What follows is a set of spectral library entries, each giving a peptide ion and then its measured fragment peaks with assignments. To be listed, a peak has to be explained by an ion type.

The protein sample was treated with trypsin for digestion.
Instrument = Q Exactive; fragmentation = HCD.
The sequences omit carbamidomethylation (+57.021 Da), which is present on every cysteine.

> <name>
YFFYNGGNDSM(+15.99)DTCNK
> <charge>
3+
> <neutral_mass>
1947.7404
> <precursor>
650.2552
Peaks
283.1438;100 (a2+)
136.0756;91 (immonium Y)
311.1387;51 (b2+)
637.2606;27 (y5+)
522.2337;18 (y4+)
261.1556;17 (y2+)
421.1859;14 (y3+)
458.2071;12 (b3+)
784.2957;11 (y6+)
720.2972;8 (y6-CH4SO+)
871.3272;8 (y7+)
147.1127;8 (y1+)
807.3299;7 (y7-CH4SO+)
267.1489;7 (int(FF-CO))
278.1133;7 (int(YN))
295.1436;6 (int(FF))
172.0715;6 (int(NG))
404.1591;5 (y3-NH3+)
229.0929;5 (int(NGG))
619.2510;4 (y5-H2O+)
922.3571;4 (y8-CH4SO+)
244.1288;4 (y2-NH3+)
986.3516;4 (y8+)
230.0769;4 (int(ND))
Probability correct: 99%

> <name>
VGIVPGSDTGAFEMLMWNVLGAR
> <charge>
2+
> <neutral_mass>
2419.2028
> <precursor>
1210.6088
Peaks
2052.9692;100 (y19+ iso1)
270.1807;59 (b3+)
2051.9666;42 (y19+)
357.1395;27 (int(PGSD))
1696.8322;19 (y15+ iso1)
815.4505;18 (y7+)
1191.6133;17 (y10+ iso1)
1595.7938;16 (y14+ iso1)
1190.6160;16 (y10+)
1320.6610;16 (y11+ iso1)
341.2543;16 (a4+)
1695.8330;15 (y15+)
416.2597;15 (y4+)
946.4955;14 (y8+)
1059.5762;14 (y9+)
1466.7256;14 (y12+)
1594.7850;13 (y14+)
629.3735;13 (y6+)
1026.4897;12 (y19++)
1319.6664;12 (y11+)
303.1766;12 (y3+)
1955.9218;10 (y18+ iso1)
175.1188;9 (y1+)
1017.9800;7 (y19-NH3++)
242.1130;7 (int(PGS))
1954.9070;6 (y18+)
515.3302;6 (y5+)
369.2485;6 (b4+)
Probability correct: 99%

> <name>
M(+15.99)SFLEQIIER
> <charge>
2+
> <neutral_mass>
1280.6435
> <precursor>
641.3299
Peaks
235.0743;100 (b2+)
787.4292;90 (y6+)
900.5131;83 (y7+)
120.0808;82 (immonium F)
175.1187;58 (y1+)
382.1424;56 (b3+)
1047.5820;53 (y8+)
658.3875;51 (y5+)
207.0795;43 (a2+)
417.2449;29 (y3+)
530.3292;29 (y4+)
1134.6146;24 (y9+)
304.1609;24 (y2+)
318.1441;17 (b3-CH4SO+)
171.0762;16 (b2-CH4SO+)
364.1318;14 (b3-H2O+)
769.4190;13 (y6-H2O+)
243.1335;11 (int(LE))
960.4913;10 (b8-H2O+)
371.1915;10 (int(LEQ))
102.0552;9 (immonium E)
215.1385;8 (int(LE-CO))
258.1080;8 (int(EQ))
217.0638;8 (b2-H2O+)
Probability correct: 99%

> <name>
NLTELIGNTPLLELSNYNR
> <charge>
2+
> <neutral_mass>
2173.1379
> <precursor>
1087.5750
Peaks
1491.7610;100 (y13+ iso1)
1490.7585;83 (y13+)
1218.6464;71 (y10+)
228.1339;44 (b2+)
440.2133;39 (b4-H2O+)
1604.8458;36 (y14+ iso1)
458.2238;36 (b4+)
571.3081;31 (b5+)
311.1708;30 (b3-H2O+)
1603.8434;28 (y14+)
344.1810;28 (int(LTE))
200.1390;27 (a2+)
766.3826;21 (y6+)
231.0972;21 (int(TE))
1473.7411;20 (y13-NH3+)
1434.7405;20 (y12+ iso1)
653.2993;19 (y5+)
1433.7374;18 (y12+)
1320.6981;18 (y11+ iso1)
1319.6952;17 (y11+)
895.4255;16 (y7+)
329.1812;14 (b3+)
553.2976;14 (b5-H2O+)
1717.9297;13 (y15+ iso1)
1201.6088;13 (y10-NH3+)
175.1187;12 (y1+)
1008.5102;11 (y8+)
543.3133;11 (a5+)
554.2785;9 (b5-NH3+)
1716.9293;9 (y15+)
684.3928;8 (b6+)
1472.7499;8 (y13-H2O+)
243.1334;8 (int(EL))
326.1703;8 (int(LTE-H2O))
566.2665;8 (y4+)
430.2292;7 (a4+)
Probability correct: 99%

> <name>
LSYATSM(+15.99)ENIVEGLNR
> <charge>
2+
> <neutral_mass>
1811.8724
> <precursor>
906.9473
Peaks
136.0756;100 (immonium Y)
459.2670;59 (y4+)
687.3776;58 (y6+)
588.3096;47 (y5+)
1213.6167;38 (y11-CH4SO+)
346.1758;36 (b3-H2O+)
1314.6649;36 (y12-CH4SO+)
1043.5472;34 (y9+)
914.5043;32 (y8+)
1277.6155;28 (y11+)
1378.6635;26 (y12+)
185.1647;25 (int(IV-CO))
800.4610;18 (y7+)
289.1614;17 (y2+)
1126.5883;17 (y10-CH4SO+)
213.1595;15 (int(IV))
1190.5828;14 (y10+)
1385.7015;14 (y13-CH4SO+)
364.1863;14 (b3+)
175.1188;14 (y1+)
201.1231;12 (b2+)
251.1023;12 (int(SY))
1449.6996;12 (y13+)
223.1075;12 (int(SY-CO))
235.1074;11 (int(YA))
322.1394;11 (int(SYA))
207.1126;9 (int(YA-CO))
435.2234;7 (b4+)
318.1443;7 (int(YAT-H2O))
173.1283;7 (a2+)
272.1351;6 (y2-NH3+)
336.1551;5 (int(YAT))
1025.5394;5 (y9-H2O+)
Probability correct: 99%